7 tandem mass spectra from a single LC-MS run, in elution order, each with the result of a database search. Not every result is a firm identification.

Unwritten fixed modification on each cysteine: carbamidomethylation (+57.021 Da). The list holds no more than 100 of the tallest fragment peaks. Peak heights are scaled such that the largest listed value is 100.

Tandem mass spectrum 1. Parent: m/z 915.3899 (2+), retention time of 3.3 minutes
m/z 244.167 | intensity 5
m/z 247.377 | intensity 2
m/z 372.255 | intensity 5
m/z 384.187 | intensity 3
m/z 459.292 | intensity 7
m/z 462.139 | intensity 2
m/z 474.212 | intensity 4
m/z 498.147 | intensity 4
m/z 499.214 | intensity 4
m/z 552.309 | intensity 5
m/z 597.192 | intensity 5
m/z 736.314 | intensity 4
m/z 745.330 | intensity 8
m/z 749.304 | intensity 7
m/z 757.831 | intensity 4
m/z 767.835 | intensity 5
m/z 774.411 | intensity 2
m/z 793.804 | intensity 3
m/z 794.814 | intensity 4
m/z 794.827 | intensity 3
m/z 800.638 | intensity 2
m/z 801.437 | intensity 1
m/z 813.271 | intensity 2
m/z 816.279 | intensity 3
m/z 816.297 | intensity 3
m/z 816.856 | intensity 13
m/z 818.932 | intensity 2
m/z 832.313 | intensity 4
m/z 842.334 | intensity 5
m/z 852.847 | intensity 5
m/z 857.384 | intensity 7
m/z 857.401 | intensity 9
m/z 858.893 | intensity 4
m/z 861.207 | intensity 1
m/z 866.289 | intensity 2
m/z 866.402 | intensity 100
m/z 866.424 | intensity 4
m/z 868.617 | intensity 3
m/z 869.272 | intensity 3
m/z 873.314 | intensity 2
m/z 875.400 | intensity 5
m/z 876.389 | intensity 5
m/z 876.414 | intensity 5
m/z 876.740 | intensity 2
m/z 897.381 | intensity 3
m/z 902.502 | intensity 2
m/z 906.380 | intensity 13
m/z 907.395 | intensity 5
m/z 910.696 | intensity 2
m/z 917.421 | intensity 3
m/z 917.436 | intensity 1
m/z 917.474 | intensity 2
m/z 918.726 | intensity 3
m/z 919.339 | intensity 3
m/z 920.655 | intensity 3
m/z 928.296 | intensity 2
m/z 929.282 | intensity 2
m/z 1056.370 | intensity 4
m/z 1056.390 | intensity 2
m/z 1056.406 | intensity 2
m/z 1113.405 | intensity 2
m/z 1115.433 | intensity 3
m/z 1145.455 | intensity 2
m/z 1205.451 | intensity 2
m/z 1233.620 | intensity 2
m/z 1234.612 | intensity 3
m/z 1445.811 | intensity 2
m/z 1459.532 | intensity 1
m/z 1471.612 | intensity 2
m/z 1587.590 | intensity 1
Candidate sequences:
#1 KADS[Phospho]DSEDKGEESKPK (95%)
PTMs: phosphorylation on S4
Formula: C70H117N20O35P
Calculated mass: 1828.7728 Da
Backbone bonds with an ion: 9 of 15
Protein match: Chromobox protein homolog 1 (CBX1, P83916)
Position in protein: 86-101
Peak annotations:
- 244.17: y2
- 372.26: y3
- 384.19: b4-H3PO4
- 459.29: y4
- 499.21: b5-H3PO4
- 597.19: b5
- 749.30: y13-H2O^2+
- 774.41: y7
- 793.80: b14^2+
- 813.27: b7
- 842.33: b15^2+
- 866.40: precursor-H3PO4^2+
- 902.50: y8
- 906.38: precursor-H2O^2+
- 928.30: b8
- 1056.39: b9
- 1113.41: b10
- 1233.62: y11

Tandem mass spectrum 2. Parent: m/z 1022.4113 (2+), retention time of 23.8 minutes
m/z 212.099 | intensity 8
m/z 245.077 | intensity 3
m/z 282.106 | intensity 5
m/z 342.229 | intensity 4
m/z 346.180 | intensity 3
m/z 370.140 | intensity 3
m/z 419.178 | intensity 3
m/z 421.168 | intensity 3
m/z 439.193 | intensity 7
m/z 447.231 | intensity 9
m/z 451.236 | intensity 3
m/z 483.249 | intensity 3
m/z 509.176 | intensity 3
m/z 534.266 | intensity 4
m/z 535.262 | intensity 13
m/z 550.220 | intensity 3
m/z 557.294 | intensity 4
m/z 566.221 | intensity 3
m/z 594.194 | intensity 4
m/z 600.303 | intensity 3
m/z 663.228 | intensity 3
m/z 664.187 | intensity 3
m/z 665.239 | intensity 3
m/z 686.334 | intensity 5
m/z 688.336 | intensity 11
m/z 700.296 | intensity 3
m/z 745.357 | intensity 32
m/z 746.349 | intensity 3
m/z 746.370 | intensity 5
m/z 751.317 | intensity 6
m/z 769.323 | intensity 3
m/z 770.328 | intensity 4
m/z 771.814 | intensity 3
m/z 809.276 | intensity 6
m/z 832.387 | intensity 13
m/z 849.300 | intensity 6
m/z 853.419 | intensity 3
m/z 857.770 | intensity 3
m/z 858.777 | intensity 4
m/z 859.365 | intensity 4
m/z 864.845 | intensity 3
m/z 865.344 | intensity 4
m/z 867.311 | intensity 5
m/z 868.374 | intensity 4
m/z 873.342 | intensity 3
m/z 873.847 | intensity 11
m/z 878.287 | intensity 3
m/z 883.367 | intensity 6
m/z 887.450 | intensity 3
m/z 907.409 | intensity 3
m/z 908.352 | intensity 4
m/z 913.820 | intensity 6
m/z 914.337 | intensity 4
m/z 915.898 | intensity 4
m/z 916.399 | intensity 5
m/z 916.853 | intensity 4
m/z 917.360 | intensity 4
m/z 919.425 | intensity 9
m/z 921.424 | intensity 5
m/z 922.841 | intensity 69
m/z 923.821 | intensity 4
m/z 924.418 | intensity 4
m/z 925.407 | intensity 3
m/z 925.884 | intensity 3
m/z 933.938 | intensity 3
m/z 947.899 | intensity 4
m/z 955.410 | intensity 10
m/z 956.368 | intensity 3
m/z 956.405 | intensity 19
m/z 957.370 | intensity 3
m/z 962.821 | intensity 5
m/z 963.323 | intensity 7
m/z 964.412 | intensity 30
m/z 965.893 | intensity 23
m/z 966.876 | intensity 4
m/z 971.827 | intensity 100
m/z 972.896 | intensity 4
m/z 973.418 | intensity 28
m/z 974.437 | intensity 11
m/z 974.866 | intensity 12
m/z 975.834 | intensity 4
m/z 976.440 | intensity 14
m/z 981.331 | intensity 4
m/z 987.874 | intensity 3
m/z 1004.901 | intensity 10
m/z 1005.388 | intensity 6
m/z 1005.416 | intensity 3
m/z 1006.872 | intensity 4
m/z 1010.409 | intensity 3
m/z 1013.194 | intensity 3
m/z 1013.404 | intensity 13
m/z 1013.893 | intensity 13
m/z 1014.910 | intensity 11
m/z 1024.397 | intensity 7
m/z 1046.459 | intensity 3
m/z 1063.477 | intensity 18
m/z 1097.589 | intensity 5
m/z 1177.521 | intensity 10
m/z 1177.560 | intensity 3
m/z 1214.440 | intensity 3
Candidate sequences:
#1 NPSS[Phospho]AGSWNSGSSGPGSTGNR (70%)
#2 NPSSAGS[Phospho]WNSGSSGPGSTGNR (20%)
#3 NPS[Phospho]SAGSWNSGSSGPGSTGNR (10%)
The site of the modification is ambiguous.
Protein match: Fibrinogen alpha chain (FGA, P02671)
Position in protein: 288-308
Peak annotations (top candidate):
- 212.10: b2
- 282.11: b3-NH3
- 346.18: y3
- 439.19: b5-H3PO4
- 447.23: y4
- 534.27: y5
- 594.19: b6
- 664.19: b7-NH3
- 688.34: y7
- 745.36: y8
- 769.32: b8-H3PO4
- 832.39: y9
- 849.30: b8-H2O
- 864.85: y18-NH3^2+
- 865.34: y18-NH3^2+ isotope
- 867.31: b8
- 873.34: y18^2+
- 883.37: b9-H3PO4
- 908.35: y19-NH3^2+
- 916.40: y20-H3PO4^2+
- 916.85: y19^2+
- 917.36: y19^2+ isotope
- 919.43: y10
- 956.37: y20-H2O^2+
- 963.32: b9-H2O
- 973.42: precursor-H3PO4^2+
- 976.44: y11
- 981.33: b9
- 1013.40: precursor-H2O^2+
- 1013.89: precursor-NH3^2+
- 1046.46: y12-NH3
- 1063.48: y12
- 1177.52: y13

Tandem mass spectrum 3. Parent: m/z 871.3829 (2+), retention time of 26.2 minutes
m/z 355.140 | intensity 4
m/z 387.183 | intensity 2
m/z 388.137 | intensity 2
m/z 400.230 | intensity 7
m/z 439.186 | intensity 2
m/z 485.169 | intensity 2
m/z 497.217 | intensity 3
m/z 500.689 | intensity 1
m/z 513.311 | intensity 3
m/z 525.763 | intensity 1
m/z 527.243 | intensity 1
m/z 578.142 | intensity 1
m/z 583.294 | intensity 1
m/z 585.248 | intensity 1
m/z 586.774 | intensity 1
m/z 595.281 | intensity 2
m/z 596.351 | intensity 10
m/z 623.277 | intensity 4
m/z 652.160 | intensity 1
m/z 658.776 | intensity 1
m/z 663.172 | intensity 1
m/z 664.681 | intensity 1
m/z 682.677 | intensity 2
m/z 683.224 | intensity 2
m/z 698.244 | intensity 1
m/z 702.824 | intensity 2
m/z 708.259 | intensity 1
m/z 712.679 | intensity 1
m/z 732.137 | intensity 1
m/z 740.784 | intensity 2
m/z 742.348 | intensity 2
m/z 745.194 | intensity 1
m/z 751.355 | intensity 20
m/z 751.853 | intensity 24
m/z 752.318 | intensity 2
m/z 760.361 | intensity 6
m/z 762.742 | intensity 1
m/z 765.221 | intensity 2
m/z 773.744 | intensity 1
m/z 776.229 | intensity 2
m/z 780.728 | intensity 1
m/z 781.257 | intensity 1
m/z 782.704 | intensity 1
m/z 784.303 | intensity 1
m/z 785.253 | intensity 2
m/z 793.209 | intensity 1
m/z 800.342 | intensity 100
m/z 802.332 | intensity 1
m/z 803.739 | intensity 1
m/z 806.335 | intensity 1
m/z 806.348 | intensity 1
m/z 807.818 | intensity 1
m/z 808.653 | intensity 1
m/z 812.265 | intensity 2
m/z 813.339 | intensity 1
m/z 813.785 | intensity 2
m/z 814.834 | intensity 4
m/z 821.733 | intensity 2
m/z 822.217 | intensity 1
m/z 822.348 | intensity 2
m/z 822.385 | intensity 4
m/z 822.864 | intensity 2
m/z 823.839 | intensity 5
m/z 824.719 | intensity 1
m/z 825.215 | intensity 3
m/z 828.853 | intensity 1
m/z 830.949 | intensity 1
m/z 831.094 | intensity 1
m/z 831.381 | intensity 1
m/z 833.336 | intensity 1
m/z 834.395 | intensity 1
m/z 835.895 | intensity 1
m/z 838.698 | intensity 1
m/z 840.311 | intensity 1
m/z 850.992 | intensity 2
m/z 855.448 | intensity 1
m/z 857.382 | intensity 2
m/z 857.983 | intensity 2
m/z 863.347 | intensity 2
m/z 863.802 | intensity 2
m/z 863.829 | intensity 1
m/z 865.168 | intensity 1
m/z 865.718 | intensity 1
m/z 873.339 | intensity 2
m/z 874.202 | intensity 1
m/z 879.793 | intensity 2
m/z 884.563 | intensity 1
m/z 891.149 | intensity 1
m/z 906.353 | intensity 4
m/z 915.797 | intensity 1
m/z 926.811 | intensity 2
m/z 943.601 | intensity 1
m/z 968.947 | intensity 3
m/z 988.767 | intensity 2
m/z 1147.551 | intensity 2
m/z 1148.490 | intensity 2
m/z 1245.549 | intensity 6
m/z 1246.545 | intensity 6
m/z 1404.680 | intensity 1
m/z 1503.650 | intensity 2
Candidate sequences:
#1 AAPPCPPCQS[Phospho]PVPQR (90%)
PTMs: phosphorylation on S10
Formula: C70H113N22O24PS2
Calculated mass: 1740.7477 Da
Backbone bonds with an ion: 5 of 14
Protein match: TANK-binding kinase 1-binding protein 1 (TBKBP1, A7MCY6)
Position in protein: 356-370
Peak annotations:
- 400.23: y3
- 497.22: b5
- 525.76: y9-H3PO4^2+
- 596.35: y5
- 623.28: y10^2+
- 702.82: y12-H3PO4^2+
- 751.36: y13-H3PO4^2+
- 751.85: y13-H3PO4^2+ isotope
- 800.34: y13^2+
- 822.39: precursor-H3PO4^2+
- 833.34: b8-H2O
- 1148.49: y9
- 1245.55: y10
- 1246.55: y10 isotope

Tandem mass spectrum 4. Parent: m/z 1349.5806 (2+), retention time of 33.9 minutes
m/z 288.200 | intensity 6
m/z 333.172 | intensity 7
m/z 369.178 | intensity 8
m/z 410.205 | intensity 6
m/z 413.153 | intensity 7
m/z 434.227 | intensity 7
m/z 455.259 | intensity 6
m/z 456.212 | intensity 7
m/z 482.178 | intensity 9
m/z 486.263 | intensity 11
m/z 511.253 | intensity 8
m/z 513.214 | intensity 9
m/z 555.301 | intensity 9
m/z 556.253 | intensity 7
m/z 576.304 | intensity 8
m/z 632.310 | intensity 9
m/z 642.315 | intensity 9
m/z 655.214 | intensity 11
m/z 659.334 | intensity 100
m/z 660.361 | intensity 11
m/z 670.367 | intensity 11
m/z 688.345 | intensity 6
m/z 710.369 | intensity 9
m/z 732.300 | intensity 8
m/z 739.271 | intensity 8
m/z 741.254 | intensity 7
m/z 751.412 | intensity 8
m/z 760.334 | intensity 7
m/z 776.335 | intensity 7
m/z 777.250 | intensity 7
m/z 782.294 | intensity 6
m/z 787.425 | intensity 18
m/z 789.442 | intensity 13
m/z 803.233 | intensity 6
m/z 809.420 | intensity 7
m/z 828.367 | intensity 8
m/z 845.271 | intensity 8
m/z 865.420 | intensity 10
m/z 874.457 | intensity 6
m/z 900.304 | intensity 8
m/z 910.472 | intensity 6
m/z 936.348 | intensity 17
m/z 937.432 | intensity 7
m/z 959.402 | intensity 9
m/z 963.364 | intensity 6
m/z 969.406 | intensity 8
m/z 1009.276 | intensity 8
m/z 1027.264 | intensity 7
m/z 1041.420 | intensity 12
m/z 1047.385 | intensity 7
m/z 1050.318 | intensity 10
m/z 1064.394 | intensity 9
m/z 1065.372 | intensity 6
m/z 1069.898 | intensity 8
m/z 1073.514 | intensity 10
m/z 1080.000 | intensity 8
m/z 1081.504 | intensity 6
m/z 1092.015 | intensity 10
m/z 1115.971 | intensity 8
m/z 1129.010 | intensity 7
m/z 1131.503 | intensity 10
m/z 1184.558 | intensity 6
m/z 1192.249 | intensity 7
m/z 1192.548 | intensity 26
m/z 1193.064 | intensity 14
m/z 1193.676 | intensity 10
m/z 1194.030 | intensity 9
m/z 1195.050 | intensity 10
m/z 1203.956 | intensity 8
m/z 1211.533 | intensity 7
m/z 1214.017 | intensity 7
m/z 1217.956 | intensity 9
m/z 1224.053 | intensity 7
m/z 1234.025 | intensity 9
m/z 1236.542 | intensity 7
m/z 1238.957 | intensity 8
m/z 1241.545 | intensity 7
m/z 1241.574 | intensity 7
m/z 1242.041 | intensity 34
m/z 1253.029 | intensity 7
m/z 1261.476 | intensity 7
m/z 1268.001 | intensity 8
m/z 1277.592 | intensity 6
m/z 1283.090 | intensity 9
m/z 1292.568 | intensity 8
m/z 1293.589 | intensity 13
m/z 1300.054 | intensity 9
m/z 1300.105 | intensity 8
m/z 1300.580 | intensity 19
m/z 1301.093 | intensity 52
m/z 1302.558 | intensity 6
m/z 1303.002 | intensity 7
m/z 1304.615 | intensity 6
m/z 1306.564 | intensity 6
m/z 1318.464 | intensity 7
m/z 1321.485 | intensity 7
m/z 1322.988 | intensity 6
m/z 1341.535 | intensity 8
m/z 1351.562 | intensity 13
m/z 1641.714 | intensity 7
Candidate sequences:
#1 SEPQS[Phospho]PTEELSEAETESKPQTEGK (50%)
#2 SEPQSPTEELS[Phospho]EAETESKPQTEGK (15%)
#3 SEPQSPT[Phospho]EELSEAETESKPQTEGK (10%)
#4 S[Phospho]EPQSPTEELSEAETESKPQTEGK (5%)
The site of the modification is ambiguous.
Protein match: Sorting nexin-19 (SNX19, Q92543)
Position in protein: 695-718
Peak annotations (top candidate):
- 333.17: y3
- 434.23: y4
- 455.26: internal-KPQT
- 642.32: y6-NH3
- 659.33: y6
- 787.43: y7
- 874.46: y8
- 936.35: b8
- 937.43: y17-H2O^2+
- 1047.39: b9-H2O
- 1065.37: b9
- 1080.00: y20-H3PO4^2+
- 1129.01: y20^2+
- 1192.55: y22-H3PO4^2+
- 1241.55: y22^2+
- 1268.00: b23-NH3^2+
- 1300.58: precursor-H3PO4^2+
- 1301.09: precursor-H3PO4^2+ isotope
- 1304.62: y12

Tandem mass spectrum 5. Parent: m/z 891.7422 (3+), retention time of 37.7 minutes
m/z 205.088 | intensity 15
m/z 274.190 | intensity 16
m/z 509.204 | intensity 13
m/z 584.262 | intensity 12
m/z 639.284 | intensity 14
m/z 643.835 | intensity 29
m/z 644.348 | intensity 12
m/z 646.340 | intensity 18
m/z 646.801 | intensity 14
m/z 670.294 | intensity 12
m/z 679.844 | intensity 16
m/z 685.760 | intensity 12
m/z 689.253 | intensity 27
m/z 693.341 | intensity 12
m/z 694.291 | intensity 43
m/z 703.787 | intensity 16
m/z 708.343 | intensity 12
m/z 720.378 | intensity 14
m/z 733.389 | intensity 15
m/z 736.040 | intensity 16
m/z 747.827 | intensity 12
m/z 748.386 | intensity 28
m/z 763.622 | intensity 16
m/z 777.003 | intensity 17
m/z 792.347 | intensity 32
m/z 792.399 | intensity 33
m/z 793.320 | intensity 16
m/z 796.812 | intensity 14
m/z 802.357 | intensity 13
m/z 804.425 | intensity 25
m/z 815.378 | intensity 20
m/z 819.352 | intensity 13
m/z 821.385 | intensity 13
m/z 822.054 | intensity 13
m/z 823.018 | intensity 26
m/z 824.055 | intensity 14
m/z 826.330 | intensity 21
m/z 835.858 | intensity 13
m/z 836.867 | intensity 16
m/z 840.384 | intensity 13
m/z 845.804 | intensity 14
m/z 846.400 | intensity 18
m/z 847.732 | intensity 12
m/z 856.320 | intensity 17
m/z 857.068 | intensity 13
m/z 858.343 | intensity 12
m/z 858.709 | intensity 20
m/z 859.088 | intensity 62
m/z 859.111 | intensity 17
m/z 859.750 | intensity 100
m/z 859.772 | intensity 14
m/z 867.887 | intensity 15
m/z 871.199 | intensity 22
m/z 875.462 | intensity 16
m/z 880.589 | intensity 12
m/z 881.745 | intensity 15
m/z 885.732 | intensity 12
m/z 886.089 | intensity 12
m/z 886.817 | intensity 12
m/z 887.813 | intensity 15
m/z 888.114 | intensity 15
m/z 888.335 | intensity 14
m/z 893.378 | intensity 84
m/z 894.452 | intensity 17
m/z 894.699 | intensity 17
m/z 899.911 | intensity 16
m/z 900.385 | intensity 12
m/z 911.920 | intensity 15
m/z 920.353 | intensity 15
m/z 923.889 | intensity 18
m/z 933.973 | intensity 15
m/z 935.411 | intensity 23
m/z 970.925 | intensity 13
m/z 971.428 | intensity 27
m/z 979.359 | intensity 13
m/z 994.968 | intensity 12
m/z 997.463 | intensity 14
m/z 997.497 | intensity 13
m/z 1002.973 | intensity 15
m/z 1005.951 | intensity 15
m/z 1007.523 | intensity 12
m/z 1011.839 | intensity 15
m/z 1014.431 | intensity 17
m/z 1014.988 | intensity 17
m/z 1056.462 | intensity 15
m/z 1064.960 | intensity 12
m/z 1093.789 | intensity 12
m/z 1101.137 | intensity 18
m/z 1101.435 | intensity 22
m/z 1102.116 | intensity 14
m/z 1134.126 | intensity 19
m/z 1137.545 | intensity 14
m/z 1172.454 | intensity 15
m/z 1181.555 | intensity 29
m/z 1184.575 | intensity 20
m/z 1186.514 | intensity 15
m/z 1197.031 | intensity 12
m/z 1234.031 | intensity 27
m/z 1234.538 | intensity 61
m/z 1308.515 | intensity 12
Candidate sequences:
#1 SKSFDY[Phospho]GNLSHAPVSGAAASTVSPSR (85%)
#2 S[Phospho]KSFDYGNLSHAPVSGAAASTVSPSR (5%)
The site of the modification is ambiguous.
PTMs: phosphorylation on Y6
Formula: C111H174N33O42P
Calculated mass: 2672.2232 Da
Backbone bonds with an ion: 9 of 25
Protein match: Transcription factor HIVEP2 (HIVEP2, P31629)
Position in protein: 1048-1073
Peak annotations (top candidate):
- 643.84: y14^2+
- 646.34: y6
- 694.29: b12^2+
- 733.39: y7
- 792.35: b14^2+
- 804.43: y8
- 835.86: b15^2+
- 859.09: precursor-H3PO4^3+
- 875.46: y9
- 885.73: precursor-H2O^3+
- 886.09: precursor-NH3^3+
- 899.91: b17^2+
- 935.41: b18^2+
- 970.93: b19^2+
- 971.43: b19^2+ isotope
- 979.36: b8
- 1005.95: b20-NH3^2+
- 1014.43: b20^2+
- 1056.46: b21-NH3^2+
- 1064.96: b21^2+

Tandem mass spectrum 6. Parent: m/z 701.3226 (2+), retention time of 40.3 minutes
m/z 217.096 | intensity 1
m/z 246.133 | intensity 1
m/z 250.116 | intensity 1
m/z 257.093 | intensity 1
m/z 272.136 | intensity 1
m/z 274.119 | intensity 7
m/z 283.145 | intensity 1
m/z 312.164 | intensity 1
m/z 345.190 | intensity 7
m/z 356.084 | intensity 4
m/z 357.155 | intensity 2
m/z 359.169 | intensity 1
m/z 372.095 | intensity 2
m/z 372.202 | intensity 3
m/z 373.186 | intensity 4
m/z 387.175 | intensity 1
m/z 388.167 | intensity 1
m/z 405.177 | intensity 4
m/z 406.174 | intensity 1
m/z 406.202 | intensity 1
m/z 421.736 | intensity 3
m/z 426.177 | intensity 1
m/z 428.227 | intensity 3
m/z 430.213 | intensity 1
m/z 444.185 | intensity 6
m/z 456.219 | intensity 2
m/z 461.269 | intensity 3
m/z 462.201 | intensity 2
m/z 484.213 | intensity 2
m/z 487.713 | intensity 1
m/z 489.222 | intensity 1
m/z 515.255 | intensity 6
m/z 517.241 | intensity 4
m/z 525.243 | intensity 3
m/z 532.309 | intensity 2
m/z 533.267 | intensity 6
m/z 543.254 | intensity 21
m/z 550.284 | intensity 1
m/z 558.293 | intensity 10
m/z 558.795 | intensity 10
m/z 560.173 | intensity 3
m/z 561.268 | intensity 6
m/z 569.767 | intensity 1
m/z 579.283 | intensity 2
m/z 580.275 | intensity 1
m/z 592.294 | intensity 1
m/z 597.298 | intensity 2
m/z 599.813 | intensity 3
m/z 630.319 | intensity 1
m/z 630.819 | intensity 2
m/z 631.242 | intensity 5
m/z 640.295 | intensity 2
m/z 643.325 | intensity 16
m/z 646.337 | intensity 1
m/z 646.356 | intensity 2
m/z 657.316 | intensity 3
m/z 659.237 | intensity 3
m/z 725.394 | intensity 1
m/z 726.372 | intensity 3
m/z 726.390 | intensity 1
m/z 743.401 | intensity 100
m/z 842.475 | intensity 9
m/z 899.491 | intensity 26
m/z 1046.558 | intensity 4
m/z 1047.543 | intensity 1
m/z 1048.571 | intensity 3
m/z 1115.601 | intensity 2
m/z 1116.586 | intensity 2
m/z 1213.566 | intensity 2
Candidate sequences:
#1 STS[Phospho]FGVPNANSIK (85%)
#2 S[Phospho]TSFGVPNANSIK (10%)
The site of the modification is ambiguous.
PTMs: phosphorylation on S3
Formula: C57H93N16O23P
Calculated mass: 1400.6337 Da
Backbone bonds with an ion: 8 of 12
Protein match: Smoothelin (SMTN, P53814)
Position in protein: 790-802
Peak annotations (top candidate):
- 356.08: b3
- 372.10: internal-S[Phospho]FG
- 372.20: y7^2+
- 405.18: b4-H3PO4
- 421.74: y8^2+
- 461.27: y4
- 462.20: b5-H3PO4
- 484.21: internal-PNANS
- 532.31: y5
- 558.29: y11-H3PO4^2+
- 558.80: y11-H3PO4^2+ isotope
- 560.17: b5
- 561.27: b6-H3PO4
- 597.30: internal-PNANSI
- 631.24: a6
- 646.36: y6
- 659.24: b6
- 725.39: y7-H2O
- 726.37: y7-NH3
- 743.40: y7
- 842.48: y8
- 899.49: y9
- 1046.56: y10
- 1115.60: y11-H3PO4
- 1213.57: y11

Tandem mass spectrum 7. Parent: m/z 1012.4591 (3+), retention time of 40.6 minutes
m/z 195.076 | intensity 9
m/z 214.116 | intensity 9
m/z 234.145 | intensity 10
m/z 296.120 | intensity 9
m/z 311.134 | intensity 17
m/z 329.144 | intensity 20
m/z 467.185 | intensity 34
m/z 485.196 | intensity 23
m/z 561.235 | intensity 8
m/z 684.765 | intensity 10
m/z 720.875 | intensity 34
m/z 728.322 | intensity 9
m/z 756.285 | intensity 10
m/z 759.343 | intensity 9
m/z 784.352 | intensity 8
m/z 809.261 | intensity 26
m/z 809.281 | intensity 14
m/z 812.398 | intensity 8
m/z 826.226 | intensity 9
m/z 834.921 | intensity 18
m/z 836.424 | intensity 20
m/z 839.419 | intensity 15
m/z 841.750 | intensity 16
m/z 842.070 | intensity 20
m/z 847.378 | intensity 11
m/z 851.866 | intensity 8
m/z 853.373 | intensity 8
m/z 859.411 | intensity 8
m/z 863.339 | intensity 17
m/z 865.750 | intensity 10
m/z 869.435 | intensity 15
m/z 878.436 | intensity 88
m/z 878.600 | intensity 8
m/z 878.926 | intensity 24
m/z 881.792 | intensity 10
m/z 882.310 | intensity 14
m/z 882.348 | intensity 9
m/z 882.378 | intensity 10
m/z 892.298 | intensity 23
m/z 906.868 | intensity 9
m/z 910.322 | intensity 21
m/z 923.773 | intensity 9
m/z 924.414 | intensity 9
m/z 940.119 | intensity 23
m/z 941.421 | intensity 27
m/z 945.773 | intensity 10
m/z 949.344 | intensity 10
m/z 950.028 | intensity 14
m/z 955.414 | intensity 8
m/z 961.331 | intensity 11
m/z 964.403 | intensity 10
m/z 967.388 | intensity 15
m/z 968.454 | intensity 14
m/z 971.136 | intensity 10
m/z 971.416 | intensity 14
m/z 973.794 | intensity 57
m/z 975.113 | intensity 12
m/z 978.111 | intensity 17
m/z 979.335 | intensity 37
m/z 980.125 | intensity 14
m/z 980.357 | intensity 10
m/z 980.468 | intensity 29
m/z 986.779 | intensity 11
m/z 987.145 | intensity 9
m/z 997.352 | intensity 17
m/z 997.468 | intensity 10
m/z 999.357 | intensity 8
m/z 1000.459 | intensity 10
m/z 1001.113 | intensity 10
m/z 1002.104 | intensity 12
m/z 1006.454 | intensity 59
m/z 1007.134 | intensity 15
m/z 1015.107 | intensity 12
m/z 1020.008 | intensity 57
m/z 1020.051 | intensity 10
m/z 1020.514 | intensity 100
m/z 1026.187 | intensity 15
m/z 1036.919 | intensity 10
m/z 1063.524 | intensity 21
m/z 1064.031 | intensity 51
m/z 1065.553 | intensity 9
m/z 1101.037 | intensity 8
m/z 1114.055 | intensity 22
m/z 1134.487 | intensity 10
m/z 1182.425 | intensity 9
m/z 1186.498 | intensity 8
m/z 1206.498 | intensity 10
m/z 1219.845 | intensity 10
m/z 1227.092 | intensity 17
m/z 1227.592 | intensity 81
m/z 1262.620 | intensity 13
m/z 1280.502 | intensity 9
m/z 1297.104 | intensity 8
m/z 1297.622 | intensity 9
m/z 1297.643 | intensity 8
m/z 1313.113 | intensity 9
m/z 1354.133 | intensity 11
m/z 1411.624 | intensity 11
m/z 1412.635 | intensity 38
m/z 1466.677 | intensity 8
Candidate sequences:
#1 NVDSS[Phospho]PETSPSVSPMPHSSSIANLQTASK (75%)
#2 NVDS[Phospho]SPETSPSVSPMPHSSSIANLQTASK (15%)
The site of the modification is ambiguous.
Protein match: DmX-like protein 2 (DMXL2, Q8TDJ6)
Position in protein: 941-969
Peak annotations (top candidate):
- 214.12: b2
- 234.15: y2
- 311.13: b3-H2O
- 329.14: b3
- 485.20: b5-H3PO4
- 720.88: y14^2+
- 809.28: b7
- 834.92: y16^2+
- 869.44: y17-H2O^2+
- 878.44: y17^2+
- 892.30: b8-H2O
- 906.87: b17-NH3^2+
- 910.32: b8
- 941.42: y27^3+
- 979.34: b9-H2O
- 997.35: b9
- 1006.45: precursor-H2O^3+
- 1020.01: y20^2+
- 1020.51: y20^2+ isotope
- 1036.92: b20-H2O^2+
- 1063.52: y21^2+
- 1064.03: y21^2+ isotope
- 1114.06: y22^2+
- 1186.50: b23-NH3^2+
- 1227.09: y24^2+
- 1280.50: b12
- 1354.13: y26^2+
- 1411.62: y27^2+

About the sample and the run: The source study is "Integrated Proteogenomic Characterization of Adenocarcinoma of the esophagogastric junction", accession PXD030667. The biological material was derived from Homo sapiens. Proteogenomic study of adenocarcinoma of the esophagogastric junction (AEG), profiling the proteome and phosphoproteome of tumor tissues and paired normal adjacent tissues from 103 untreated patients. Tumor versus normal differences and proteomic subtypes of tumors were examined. Protein digestion was performed with trypsin. Recorded on autoflex.